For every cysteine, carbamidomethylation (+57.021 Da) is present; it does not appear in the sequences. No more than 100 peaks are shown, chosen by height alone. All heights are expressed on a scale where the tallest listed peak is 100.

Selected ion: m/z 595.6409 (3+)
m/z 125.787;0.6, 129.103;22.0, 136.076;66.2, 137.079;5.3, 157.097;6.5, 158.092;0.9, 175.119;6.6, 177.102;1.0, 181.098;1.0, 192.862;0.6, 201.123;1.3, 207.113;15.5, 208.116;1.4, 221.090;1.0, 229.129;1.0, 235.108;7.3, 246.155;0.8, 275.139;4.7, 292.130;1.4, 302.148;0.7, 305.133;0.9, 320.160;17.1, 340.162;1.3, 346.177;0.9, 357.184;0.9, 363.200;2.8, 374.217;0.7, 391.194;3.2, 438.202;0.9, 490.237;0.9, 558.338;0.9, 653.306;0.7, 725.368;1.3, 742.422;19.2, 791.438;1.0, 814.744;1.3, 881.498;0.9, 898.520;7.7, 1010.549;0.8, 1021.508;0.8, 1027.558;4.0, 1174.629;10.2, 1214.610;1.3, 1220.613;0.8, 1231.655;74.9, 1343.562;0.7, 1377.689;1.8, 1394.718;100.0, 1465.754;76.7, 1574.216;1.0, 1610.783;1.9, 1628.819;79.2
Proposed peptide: GVYAYGFERPSAIQAR (very strong, 99%)
Chemical formula: C81H121N23O23 | Theoretical neutral mass: 1783.9006 Da | Explained intensity: 96% | Cleavages seen: 12 of 15 | Protein: ATP-dependent RNA helicase eIF4A (BJF96_g2161, A0A2J8CBQ1) | Residues: 38-53 | Species: Verticillium dahliae | Measured neutral mass: 1783.901 Da | Residues the ladder does not order: G1-V2, P10-S11, A12-I13
Peak assignments:
a2: 129.103
imm. Y: 136.076
imm. Y 13C: 137.079
b2: 157.097
y1-NH3: 158.092
y1: 175.119
int. YA-CO: 207.113
int. YA-CO 13C: 208.116
int. YG: 221.090
y2-NH3: 229.129
int. YA: 235.108
y2: 246.155
int. AYG: 292.130
b3-H2O: 302.148
b3: 320.160
y3-NH3: 357.184
y7-NH3++: 363.200
y3: 374.217
b4: 391.194
int. GFER: 490.237
y5: 558.338
y7: 742.422
y8-NH3: 881.498
y8: 898.520
y9-NH3: 1010.549
y9: 1027.558
y10: 1174.629
y11: 1231.655
y12-NH3: 1377.689
y12: 1394.718
y13: 1465.754
b15: 1610.783
y14: 1628.819

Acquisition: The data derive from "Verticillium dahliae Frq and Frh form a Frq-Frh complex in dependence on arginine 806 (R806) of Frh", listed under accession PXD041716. Sample from Verticillium dahliae JR2. Sample conditions: strain: JR2; material: mycelium; medium: simulated xylem medium; time: 2 days; extract: GFP pull-down eluate. Digestion protease: trypsin. Acquisition instrument: Q Exactive HF. The peak lists were processed by MaxQuant, which moves fragments of known charge to their 1+ m/z.